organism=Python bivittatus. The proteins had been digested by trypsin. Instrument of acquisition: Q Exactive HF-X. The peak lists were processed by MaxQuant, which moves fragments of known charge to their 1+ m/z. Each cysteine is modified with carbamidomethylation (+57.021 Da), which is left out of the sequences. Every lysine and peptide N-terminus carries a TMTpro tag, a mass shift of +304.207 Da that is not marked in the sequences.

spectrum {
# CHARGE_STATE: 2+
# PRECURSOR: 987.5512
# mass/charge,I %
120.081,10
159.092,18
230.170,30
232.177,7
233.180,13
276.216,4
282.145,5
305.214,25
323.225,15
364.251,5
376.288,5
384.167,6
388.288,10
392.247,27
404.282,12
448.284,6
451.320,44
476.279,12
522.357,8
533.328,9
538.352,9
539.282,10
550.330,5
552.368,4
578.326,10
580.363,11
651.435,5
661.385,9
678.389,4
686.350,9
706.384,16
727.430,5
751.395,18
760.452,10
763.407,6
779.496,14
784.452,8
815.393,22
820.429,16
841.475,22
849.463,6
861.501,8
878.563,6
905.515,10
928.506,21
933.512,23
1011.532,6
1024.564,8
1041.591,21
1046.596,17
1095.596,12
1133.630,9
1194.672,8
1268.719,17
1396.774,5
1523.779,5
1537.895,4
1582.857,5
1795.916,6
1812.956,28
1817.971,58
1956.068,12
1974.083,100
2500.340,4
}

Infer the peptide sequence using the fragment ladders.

Precursor neutral mass is 1973.088 Da (m/z 987.5512, charge state 2+).

y series, read from the C-terminus, beginning at water plus a proton (19.018):
y1 451.320: +432.302 = K(+304.21)
y2 580.363: +129.043 = E
y3 727.430: +147.067 = F
y4 784.452: +57.022 = G
y5 841.475: +57.023 = G
y6 928.506: +87.031 = S
y7 1041.591: +113.085 = L/I
y? 1268.719: +227.128 = a gap that may be A + R, or L/I + N, or Q + V (this step gives no order)
y? 1396.774: +128.055 = Q
y? 1582.857: +186.083 = W
From: last y ion; to: whole peptide (MH+); difference: 391.24 = S with the terminal +304.21

b series, reading in from the N-terminus, initial value a proton (1.007):
b1 392.247: +391.240 = S with the terminal +304.21
b2 578.326: +186.079 = W
b3 706.384: +128.058 = Q
b4 763.407: +57.023 = G
b5 820.429: +57.022 = G
b6 933.512: +113.083 = L/I
b7 1046.596: +113.084 = L/I
b8 1133.630: +87.034 = S
b? 1523.779: +390.149 = an unread stretch
From the last b ion to the whole peptide (MH+, less water): 432.31 = K(+304.21)

With a calculated mass of 1973.087 Da, SWQGGILSGGFEK is the matched peptide. The ladders do not distinguish L from I.

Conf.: 99%
Interpreted peaks: 120.081 = F immonium, 159.092 = W immonium, 305.214 = intact tag, 364.251 = a1, 392.247 = b1, 451.320 = y1, 550.330 = a2, 578.326 = b2, 580.363 = y2, 678.389 = a3, 706.384 = b3, 727.430 = y3, 763.407 = b4, 784.452 = y4, 820.429 = b5, 841.475 = y5, 905.515 = a6, 928.506 = y6, 933.512 = b6, 1024.564 = y7-NH3, 1041.591 = y7, 1046.596 = b7, 1133.630 = b8, 1194.672 = y9-NH3, 1268.719 = y10, 1396.774 = y11, 1523.779 = b12, 1582.857 = y12, 1974.083 = p